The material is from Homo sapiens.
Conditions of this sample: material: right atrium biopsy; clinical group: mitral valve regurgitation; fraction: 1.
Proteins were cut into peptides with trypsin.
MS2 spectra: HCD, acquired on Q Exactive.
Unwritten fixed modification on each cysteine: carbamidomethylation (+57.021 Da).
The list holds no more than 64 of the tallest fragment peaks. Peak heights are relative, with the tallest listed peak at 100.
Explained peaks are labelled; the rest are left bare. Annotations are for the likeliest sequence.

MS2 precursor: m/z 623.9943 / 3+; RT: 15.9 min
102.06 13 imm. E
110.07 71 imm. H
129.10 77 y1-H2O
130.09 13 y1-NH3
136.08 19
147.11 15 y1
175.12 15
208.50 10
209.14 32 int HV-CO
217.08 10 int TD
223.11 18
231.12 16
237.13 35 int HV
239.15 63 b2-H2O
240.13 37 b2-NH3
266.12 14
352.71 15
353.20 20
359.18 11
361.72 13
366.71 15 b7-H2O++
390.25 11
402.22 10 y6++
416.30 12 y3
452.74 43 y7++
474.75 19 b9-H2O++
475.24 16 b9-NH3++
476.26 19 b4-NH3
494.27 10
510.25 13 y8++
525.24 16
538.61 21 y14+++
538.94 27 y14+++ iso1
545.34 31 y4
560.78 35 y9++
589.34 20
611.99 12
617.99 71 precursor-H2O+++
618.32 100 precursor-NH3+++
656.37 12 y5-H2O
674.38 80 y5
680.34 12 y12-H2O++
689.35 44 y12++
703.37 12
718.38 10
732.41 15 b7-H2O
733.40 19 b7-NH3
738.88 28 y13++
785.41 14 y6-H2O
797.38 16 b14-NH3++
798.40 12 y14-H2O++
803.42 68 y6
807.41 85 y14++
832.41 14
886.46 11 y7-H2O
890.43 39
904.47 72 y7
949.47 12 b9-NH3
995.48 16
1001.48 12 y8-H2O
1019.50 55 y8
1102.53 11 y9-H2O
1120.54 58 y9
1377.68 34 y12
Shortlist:
1. QKHVSGITDTEEERIK - 99%
PTMs: none
Molecular formula: C78H132N24O29
Error: +1.0 ppm
Taxon: Homo sapiens
Measured neutral mass: 1868.961 Da